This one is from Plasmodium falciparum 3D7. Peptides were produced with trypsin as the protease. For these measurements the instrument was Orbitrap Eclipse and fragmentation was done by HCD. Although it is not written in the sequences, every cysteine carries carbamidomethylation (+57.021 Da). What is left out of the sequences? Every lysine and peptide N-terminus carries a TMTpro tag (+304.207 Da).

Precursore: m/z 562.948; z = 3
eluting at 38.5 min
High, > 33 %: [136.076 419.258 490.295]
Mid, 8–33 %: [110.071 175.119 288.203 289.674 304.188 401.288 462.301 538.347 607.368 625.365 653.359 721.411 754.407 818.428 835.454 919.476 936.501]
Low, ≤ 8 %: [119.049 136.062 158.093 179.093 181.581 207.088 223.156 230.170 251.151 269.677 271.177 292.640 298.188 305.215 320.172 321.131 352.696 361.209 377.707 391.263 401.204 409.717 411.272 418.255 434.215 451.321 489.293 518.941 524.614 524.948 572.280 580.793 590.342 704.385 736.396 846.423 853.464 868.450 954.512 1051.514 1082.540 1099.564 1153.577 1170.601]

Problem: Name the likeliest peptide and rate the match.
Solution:
1. NAYTNNS(+79.97)HIIR, probability 0.99

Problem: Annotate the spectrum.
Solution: [(175.12, "y1"), (288.20, "y2"), (401.29, "y3"), (538.35, "y4"), (269.68, "y4^2+"), (419.26, "b1"), (490.30, "b2"), (653.36, "b3"), (754.41, "b4"), (868.45, "b5"), (158.09, "y1-NH3"), (271.18, "y2-NH3"), (607.37, "y5-H3PO4"), (304.19, "y5-H3PO4^2+"), (721.41, "y6-H3PO4"), (361.21, "y6-H3PO4^2+"), (835.45, "y7-H3PO4"), (936.50, "y8-H3PO4"), (1099.56, "y9-H3PO4"), (1170.60, "y10-H3PO4"), (736.40, "b4-H2O"), (1051.51, "b7-H3PO4"), (391.26, "a1"), (462.30, "a2"), (625.37, "a3"), (223.16, "int HI-CO"), (251.15, "int HI"), (110.07, "imm H"), (136.08, "imm Y"), (305.22, "cleaved tag")]

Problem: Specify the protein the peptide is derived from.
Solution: Uncharacterized protein (PF3D7_1206300, A0A143ZZM5), residues 2232 to 2242.

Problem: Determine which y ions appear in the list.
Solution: y1, y2, y3 and y4.